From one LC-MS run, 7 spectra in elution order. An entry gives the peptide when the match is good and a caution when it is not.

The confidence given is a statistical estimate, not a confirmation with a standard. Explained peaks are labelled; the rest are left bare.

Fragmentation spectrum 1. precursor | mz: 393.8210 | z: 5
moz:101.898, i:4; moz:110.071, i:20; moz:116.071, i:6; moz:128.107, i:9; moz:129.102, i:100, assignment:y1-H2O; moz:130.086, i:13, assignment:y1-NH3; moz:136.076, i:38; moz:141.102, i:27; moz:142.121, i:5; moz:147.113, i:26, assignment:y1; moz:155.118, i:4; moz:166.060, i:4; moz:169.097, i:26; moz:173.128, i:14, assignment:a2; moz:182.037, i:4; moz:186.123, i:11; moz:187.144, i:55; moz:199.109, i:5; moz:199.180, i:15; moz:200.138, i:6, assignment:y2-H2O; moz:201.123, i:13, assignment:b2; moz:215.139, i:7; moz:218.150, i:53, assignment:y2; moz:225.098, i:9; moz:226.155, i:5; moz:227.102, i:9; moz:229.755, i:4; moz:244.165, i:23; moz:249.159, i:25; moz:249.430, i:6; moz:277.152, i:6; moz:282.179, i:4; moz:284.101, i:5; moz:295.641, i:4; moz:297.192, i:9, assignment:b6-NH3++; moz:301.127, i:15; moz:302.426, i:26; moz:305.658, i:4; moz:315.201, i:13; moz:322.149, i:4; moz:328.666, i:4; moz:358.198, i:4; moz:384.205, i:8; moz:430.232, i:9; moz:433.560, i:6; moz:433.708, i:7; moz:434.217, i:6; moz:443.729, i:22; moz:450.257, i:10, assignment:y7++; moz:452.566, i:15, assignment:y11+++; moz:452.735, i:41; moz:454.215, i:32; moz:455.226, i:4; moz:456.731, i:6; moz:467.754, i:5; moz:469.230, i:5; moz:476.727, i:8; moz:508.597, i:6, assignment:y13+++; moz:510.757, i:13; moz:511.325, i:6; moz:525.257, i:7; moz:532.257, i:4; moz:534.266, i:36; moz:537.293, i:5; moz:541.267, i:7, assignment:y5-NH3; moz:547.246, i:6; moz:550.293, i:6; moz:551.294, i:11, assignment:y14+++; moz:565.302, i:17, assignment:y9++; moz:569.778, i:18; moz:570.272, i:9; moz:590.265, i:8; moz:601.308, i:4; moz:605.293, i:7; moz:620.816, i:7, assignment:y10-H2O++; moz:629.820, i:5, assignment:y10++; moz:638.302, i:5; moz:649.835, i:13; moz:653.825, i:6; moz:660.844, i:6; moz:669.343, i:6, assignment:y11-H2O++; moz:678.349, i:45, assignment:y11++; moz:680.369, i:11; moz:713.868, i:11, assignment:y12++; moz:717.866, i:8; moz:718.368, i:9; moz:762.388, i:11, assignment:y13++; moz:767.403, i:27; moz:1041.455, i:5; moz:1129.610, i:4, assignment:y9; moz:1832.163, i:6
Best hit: VTIKPAPETEK[+57.0215]RPQDAK [fair] or VTIKPAPETEKRPQD[+57.0215]AK [speculative]

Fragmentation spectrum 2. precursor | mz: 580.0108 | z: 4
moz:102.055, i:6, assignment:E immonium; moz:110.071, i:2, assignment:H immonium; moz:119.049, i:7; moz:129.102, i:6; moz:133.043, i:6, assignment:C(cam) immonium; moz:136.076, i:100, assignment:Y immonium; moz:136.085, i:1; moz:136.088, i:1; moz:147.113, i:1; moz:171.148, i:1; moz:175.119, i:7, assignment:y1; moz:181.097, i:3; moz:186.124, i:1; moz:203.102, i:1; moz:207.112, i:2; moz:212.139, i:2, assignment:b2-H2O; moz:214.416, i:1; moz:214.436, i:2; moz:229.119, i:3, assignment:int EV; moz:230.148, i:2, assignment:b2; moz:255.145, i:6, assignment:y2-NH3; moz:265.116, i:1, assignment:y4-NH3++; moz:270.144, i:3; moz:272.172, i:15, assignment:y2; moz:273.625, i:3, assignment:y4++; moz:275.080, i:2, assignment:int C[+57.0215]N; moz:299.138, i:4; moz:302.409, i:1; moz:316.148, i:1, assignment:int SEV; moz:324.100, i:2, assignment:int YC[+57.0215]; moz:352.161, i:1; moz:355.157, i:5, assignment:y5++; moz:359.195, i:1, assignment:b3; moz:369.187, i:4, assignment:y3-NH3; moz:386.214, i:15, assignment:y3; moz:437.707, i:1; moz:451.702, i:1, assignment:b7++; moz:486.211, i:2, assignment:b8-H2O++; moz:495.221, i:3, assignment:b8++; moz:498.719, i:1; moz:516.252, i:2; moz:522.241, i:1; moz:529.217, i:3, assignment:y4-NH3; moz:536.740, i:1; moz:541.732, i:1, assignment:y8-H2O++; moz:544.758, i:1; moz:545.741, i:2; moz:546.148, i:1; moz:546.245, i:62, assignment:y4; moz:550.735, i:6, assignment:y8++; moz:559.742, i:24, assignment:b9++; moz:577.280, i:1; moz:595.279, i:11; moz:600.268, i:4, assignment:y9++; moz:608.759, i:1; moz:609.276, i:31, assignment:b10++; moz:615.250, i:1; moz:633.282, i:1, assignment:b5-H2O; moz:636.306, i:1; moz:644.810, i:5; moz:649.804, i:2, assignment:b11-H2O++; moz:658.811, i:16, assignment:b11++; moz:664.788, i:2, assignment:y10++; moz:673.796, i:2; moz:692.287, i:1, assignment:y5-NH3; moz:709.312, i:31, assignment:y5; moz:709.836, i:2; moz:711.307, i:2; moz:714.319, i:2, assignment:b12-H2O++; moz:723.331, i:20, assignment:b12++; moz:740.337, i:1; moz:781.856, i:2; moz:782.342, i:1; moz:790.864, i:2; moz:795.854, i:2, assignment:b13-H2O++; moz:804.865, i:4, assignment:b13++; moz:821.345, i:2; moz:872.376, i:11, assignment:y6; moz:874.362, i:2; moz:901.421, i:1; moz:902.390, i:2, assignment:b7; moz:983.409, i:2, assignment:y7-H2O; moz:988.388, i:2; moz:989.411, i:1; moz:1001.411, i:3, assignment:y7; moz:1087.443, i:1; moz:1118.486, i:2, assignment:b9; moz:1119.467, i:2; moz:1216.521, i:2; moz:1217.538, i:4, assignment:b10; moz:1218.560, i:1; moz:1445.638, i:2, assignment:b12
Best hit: TKEEYGH[+57.0215]SEVVEYYC[+57.0215]NPR [fair] or TKEE[+57.0215]YGHSEVVEYYC[+57.0215]NPR [speculative]

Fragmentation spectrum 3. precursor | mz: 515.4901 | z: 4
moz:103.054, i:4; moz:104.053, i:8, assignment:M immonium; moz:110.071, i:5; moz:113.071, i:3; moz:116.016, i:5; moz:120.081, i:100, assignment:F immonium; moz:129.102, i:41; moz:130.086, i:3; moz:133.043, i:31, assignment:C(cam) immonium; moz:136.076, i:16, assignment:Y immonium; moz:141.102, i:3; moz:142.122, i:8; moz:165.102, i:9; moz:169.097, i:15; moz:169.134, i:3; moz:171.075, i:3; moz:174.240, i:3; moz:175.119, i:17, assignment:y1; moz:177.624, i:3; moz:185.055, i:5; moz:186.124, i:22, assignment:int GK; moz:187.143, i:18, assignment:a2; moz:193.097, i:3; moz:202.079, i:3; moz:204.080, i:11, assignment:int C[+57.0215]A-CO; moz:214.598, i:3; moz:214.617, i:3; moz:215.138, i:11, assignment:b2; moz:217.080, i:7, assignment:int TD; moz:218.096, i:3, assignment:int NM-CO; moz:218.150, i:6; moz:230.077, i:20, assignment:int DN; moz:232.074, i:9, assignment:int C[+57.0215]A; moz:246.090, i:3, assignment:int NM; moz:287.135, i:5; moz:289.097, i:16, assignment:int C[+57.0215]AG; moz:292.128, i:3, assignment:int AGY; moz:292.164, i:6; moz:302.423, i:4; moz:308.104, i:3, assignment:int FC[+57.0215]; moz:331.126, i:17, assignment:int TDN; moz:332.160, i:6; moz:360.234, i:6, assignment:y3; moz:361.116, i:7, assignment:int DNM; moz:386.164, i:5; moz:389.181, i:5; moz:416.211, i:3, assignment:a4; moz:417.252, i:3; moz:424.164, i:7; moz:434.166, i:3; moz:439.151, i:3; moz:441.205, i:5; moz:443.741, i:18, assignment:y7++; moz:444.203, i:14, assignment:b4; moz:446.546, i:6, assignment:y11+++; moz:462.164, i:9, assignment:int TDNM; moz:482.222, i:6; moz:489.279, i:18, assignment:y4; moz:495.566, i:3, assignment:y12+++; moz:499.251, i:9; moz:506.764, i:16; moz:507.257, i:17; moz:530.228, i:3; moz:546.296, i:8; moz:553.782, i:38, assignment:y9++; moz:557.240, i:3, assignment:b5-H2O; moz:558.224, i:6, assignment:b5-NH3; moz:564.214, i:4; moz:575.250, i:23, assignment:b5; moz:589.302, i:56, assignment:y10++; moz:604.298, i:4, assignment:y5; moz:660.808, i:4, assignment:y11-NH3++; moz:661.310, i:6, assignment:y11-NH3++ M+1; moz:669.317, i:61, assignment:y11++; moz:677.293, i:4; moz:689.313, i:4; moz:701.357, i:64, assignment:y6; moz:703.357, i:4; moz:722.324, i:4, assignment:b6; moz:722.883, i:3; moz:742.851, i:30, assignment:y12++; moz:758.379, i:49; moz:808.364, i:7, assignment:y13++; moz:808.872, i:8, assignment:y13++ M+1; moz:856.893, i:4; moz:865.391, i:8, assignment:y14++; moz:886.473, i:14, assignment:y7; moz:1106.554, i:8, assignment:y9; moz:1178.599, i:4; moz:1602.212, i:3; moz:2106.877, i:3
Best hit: ITDNMFC[+57.0215]AGYK[+57.0215]PDEGKR [tentative] or ITDNMFC[+57.0215]AGYKPDEGK[+57.0215]R [speculative]

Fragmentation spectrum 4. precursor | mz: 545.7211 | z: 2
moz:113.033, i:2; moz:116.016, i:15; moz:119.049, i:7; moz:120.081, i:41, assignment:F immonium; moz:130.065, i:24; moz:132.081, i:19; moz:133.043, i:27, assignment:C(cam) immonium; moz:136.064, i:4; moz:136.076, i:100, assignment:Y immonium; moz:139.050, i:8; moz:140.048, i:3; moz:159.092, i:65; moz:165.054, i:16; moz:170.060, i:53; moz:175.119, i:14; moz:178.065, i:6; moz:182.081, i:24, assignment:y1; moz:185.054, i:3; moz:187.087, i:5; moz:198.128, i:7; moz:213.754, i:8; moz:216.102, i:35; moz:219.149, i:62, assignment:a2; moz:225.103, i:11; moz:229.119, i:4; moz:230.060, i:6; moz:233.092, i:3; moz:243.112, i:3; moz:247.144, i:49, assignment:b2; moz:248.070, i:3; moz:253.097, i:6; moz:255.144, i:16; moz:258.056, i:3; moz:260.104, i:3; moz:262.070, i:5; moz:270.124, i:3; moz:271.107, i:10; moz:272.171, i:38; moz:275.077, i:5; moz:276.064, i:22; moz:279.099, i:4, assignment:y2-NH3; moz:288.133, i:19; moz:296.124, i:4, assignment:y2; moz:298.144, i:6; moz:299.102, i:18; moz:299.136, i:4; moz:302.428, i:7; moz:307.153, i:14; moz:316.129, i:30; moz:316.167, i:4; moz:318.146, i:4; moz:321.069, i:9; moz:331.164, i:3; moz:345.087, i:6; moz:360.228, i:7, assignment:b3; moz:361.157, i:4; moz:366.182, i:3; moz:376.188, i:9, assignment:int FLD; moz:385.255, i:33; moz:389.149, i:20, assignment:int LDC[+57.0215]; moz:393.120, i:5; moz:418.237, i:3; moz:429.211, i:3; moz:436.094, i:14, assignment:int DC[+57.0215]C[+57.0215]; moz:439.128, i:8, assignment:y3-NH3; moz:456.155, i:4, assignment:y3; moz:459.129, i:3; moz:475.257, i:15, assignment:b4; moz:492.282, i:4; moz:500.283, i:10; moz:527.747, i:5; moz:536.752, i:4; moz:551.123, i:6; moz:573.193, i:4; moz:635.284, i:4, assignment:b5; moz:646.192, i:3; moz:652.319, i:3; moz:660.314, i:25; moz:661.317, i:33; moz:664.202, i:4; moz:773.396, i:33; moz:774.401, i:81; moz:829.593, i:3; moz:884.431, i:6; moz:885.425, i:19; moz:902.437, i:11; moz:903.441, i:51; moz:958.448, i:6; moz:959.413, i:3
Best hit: VFLDC[+57.0215]C[+57.0215]NY [good]
Mods: carbamidomethylation on C5 and carbamidomethylation on C6
Monoisotopic mass: 1089.4260 Da
Explained intensity: 30%

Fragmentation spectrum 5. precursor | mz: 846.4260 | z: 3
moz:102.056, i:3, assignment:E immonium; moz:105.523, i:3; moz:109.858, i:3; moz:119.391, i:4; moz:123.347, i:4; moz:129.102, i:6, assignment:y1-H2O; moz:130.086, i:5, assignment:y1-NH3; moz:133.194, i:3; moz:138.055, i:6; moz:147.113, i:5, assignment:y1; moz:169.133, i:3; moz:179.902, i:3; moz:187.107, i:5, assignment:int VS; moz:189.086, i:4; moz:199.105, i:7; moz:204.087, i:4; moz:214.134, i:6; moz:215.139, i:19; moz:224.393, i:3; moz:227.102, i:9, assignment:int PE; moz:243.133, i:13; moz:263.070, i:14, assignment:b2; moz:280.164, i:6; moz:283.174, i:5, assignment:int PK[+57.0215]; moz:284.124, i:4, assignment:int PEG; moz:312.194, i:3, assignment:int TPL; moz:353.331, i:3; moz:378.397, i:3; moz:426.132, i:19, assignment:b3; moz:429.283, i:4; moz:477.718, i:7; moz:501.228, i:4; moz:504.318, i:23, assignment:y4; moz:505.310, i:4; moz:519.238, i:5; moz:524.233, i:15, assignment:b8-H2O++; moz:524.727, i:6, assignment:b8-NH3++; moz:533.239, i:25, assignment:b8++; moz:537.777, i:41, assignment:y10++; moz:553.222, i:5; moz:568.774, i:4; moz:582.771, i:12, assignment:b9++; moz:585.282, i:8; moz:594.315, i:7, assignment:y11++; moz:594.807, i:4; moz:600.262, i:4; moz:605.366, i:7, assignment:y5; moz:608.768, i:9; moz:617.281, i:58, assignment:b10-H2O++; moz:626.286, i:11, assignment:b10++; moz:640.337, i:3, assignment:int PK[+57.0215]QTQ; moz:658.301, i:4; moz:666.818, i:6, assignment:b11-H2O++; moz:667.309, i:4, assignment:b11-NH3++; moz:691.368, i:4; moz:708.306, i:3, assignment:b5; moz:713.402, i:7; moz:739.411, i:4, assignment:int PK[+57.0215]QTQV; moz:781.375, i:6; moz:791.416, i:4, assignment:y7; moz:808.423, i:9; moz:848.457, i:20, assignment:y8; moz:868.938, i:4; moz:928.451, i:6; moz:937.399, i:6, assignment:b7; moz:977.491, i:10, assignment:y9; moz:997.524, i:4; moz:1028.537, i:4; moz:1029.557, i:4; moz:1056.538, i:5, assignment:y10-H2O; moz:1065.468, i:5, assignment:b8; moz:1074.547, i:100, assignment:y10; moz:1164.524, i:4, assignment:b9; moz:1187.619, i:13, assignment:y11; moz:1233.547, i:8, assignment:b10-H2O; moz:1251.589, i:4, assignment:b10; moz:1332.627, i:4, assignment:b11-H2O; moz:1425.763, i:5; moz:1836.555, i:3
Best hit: M[+15.9949]DYPK[+57.0215]QTQVSVLPEGGETPLFK [fair]

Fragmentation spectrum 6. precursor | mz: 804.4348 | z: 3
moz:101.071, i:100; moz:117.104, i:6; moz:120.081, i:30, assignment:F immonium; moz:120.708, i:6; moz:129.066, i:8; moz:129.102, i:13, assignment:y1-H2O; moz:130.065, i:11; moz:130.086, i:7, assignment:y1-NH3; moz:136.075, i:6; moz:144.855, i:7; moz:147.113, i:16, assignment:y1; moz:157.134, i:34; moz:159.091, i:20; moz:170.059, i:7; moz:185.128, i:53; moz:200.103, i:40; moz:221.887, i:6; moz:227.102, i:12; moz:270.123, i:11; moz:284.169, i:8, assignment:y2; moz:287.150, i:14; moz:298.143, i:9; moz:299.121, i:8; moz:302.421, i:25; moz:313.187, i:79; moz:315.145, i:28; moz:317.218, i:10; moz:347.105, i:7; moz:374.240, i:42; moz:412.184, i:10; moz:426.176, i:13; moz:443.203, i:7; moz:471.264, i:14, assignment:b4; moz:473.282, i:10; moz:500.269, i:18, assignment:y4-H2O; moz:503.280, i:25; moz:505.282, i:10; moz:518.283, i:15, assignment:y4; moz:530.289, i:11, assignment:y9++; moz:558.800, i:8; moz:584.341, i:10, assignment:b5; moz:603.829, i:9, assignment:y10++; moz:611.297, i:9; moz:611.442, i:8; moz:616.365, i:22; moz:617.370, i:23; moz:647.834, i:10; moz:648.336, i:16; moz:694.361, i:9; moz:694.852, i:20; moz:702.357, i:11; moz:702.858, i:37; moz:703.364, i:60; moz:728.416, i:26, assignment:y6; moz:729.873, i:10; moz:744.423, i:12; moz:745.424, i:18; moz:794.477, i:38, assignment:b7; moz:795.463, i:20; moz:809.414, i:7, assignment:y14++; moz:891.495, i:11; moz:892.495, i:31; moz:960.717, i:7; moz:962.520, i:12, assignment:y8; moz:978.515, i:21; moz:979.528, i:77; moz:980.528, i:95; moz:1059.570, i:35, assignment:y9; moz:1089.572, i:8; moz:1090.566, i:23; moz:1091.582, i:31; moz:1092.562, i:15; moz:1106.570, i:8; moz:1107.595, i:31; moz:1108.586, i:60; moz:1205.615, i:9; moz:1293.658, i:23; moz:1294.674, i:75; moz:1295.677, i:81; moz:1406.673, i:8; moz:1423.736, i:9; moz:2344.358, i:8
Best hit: KGE[+57.0215]VLPLPEANFPSFPLPHHK [speculative] or K[+57.0215]GEVLPLPEANFPSFPLPHHK [speculative]

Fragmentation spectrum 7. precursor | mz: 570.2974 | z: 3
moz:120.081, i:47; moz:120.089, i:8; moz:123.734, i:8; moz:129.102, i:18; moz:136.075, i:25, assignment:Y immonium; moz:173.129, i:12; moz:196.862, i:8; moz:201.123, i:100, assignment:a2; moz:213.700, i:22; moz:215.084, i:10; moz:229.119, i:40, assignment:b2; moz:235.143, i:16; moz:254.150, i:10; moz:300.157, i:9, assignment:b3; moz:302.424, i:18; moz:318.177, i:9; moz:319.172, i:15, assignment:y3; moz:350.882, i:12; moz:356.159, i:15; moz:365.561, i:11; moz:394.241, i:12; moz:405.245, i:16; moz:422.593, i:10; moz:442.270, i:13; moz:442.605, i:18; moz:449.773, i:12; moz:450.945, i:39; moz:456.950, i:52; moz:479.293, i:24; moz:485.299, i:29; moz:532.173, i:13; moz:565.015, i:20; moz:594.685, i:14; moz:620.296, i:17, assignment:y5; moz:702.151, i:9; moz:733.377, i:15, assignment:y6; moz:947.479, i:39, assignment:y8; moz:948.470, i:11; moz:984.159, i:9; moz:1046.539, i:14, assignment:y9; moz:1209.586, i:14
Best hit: DLATVYVDVLK[+58.0055]DSGR [fair]

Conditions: The sample was sourced from Homo sapiens. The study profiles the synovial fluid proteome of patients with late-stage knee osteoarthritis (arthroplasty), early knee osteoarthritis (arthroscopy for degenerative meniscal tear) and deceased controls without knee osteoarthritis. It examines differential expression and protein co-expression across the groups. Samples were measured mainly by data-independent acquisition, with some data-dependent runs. Conditions of this sample: material: synovial fluid; clinical group: knee osteoarthritis. The protease used was trypsin. Which instrument and fragmentation? Q Exactive HF-X and HCD.